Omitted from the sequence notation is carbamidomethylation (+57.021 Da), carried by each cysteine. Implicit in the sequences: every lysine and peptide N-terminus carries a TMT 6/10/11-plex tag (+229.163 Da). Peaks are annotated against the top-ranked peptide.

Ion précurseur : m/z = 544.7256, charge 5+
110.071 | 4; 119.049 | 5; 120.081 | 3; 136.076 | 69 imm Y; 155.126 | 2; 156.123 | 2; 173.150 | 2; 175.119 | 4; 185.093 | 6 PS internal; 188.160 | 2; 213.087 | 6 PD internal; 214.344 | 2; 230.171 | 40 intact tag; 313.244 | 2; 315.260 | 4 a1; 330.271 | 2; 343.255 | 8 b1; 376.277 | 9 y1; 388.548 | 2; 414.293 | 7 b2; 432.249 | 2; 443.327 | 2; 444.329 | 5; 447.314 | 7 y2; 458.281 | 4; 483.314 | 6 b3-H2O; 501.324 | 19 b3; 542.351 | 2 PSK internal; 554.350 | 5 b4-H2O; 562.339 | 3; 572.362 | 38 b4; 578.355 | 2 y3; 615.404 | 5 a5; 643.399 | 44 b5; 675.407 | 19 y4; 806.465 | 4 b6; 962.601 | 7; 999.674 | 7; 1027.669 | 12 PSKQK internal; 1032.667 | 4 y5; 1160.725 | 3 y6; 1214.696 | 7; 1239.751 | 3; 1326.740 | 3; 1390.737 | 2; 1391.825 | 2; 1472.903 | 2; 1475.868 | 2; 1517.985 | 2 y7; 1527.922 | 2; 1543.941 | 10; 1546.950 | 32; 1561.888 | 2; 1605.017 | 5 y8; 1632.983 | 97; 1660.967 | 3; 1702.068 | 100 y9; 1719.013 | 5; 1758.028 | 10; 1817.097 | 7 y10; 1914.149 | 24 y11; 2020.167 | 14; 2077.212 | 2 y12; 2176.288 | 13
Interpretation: LASAAYPDPSKQKPMAK (99%)
Calculated monoisotopic mass: 2718.5914 Da; Error: +0.1 ppm; Intensity explained: 63%; Neutral mass: 2718.592 Da

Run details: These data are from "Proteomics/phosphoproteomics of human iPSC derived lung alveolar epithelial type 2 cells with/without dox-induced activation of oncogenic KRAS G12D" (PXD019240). Species: Homo sapiens. The sample: strain: iPSC line with NKX2-1 GFP and SFTPC tdTomato reporters; material: iPSC-derived alveolar epithelial type 2 cells; genotype: doxycycline-inducible KRAS G12D in AAVS1; extract: whole proteome; tmt mix: doxycycline vs vehicle. The enzyme used for digestion was trypsin. Source instrument: Q Exactive HF-X. These are deconvoluted peaks, so an ion of higher charge, the precursor included, can appear at its 1+ m/z.